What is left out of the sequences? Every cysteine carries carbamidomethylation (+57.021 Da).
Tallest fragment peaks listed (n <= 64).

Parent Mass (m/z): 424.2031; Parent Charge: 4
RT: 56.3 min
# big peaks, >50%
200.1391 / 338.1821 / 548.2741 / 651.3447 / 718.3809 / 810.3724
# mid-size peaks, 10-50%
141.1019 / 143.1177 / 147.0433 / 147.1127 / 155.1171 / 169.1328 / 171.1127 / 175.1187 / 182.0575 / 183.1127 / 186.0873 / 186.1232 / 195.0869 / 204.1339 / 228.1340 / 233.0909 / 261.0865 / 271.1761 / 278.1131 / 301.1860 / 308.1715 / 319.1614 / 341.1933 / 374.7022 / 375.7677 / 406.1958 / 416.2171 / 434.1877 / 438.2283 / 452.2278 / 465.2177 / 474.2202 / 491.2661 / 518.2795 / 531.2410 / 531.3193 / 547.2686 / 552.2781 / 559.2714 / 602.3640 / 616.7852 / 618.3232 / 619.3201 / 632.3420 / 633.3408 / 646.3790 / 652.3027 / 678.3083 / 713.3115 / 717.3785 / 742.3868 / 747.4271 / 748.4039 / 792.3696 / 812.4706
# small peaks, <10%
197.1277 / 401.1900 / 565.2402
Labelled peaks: 147.1127 [y1]; 261.0865 [b2-NH3]; 278.1131 [b2]; 308.1715 [int GIH]; 341.1933 [y3]; 452.2278 [y4-H2O]; 465.2177 [y8-H2O++]; 474.2202 [y8++]; 559.2714 [y10++]; 616.7852 [y11++]; 652.3027 [y12++]; 792.3696 [y7-H2O]; 810.3724 [y7]
Proposed peptide: YNLADGIHPNEEGHK
Certainty: 0.99
Molecular formula: C73H108N22O25
Theoretical neutral mass: 1692.7856 Da
Explained intensity: 22%
Cleavages seen: 8 of 14
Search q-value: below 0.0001
Measured neutral mass: 1692.783 Da
Likely interfering peptide: GAGLLDDGK, 2+, precursor 423.22. Ions: 186.0873 [b3]; 204.1339 [y2]; 319.1614 [y3]; 434.1877 [y4]; 547.2686 [y5]; 717.3785 [y7]

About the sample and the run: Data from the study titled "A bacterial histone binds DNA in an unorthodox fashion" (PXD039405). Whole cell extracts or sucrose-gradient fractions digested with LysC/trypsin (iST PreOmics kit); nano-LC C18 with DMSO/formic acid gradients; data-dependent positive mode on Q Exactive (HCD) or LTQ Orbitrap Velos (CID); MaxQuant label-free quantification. Sample details: organism: Bdellovibrio bacteriovorus; material: cells; extract: whole cell extract; method: Q Exactive, HCD, 120 min gradient. The peptides come from proteins digested with trypsin. The data were collected using HCD fragmentation.